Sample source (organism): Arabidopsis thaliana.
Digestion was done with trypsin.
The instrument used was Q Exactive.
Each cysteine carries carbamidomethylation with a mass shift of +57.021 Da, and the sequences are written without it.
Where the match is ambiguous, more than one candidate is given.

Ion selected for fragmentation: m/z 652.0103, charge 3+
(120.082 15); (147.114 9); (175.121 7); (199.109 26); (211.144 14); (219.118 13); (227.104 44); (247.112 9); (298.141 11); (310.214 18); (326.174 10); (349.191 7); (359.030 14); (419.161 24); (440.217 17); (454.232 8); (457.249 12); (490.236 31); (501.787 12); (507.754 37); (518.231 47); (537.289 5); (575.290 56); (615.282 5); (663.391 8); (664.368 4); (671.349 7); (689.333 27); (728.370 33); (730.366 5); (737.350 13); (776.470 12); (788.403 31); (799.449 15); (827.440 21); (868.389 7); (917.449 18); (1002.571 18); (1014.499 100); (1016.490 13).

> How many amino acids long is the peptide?
The peptide has 18 residues.

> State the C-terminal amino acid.
Lysine [K].

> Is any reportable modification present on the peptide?
Yes, modified as follows: oxidation on M1.

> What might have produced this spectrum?
M(+15.99)VDGVPLVIPEVNPEAMK (confidence 0.99)

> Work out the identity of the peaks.
* 147.114 = y1
* 199.109 = int. PE-CO
* 211.144 = int. PL
* 219.118 = a2
* 227.104 = int. PE
* 247.112 = b2
* 298.141 = b3-CH4SO
* 310.214 = int. VPL
* 326.174 = int. PEV
* 349.191 = y3
* 419.161 = b4
* 440.217 = int. PEVN
* 454.232 = b5-CH4SO
* 490.236 = a5
* 507.754 = y9++
* 518.231 = b5
* 575.290 = y5
* 615.282 = b6
* 664.368 = b7-CH4SO
* 689.333 = y6
* 728.370 = b7
* 788.403 = y7
* 799.449 = a8
* 827.440 = b8
* 917.449 = y8
* 1014.499 = y9

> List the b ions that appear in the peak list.
b2, b4, b5, b6, b7 and b8.

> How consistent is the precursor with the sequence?
The error is +7.1 ppm, given a calculated m/z of 652.0057.